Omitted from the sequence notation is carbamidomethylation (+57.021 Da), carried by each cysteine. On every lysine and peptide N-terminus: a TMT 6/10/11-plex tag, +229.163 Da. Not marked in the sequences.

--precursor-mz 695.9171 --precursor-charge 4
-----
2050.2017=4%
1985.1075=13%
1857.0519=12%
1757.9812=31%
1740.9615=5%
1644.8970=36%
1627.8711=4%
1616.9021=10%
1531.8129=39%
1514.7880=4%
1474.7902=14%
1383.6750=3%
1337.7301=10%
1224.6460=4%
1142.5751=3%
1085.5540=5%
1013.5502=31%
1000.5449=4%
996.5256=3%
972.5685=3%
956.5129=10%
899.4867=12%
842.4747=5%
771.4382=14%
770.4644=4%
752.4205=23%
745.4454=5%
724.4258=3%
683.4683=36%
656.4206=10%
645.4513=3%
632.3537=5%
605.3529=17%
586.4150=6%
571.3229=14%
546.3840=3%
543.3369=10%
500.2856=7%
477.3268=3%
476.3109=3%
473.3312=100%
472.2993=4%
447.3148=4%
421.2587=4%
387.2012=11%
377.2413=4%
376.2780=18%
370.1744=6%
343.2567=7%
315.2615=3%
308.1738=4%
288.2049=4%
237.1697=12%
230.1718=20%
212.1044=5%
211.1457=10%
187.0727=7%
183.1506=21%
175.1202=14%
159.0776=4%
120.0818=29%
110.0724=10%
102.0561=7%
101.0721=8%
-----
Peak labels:
y1 +K	376.28
y2 +P	473.33
y2++	237.17
y3 +L	586.42
y4 +P	683.47
b1 +I	343.26
b2 +E	472.30
b3 +A	543.34
b4 +L	656.42
b5 +N	770.46
b7 +QD	1013.55
b9 +PN	1224.65
b10 +I	1337.73
b11 +H	1474.79
b12 +G	1531.81
b13 +I	1644.90
b14 +L	1757.98
b15 +V	1857.05
b16 +Q	1985.11
b7-NH3	996.53
b12-NH3	1514.79
b13-NH3	1627.87
b14-NH3	1740.96
a1	315.26
a13	1616.90
int LP-CO	183.15
int LP	211.15
int PN	212.10
int IHG	308.17
int IHGI	421.26
int PNIHGI	632.35
immonium Q	101.07
immonium E	102.06
immonium H	110.07
cleaved tag	230.17
Peptide: IEALNQDPNIHGILVQLPLPK, 99%
Modifications: only the fixed ones
Precursor mass error: +1.0 ppm
Bond coverage: 18 of 20
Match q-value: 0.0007
Protein's organism: Cupriavidus necator

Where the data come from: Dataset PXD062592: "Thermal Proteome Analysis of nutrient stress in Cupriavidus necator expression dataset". The sample under study is from Cupriavidus necator H16. Proteins were subjected to digestion with trypsin. What were the spectra measured on? Q Exactive. Processing: isotope clusters collapsed and converted to charge 1; other peaks left as measured.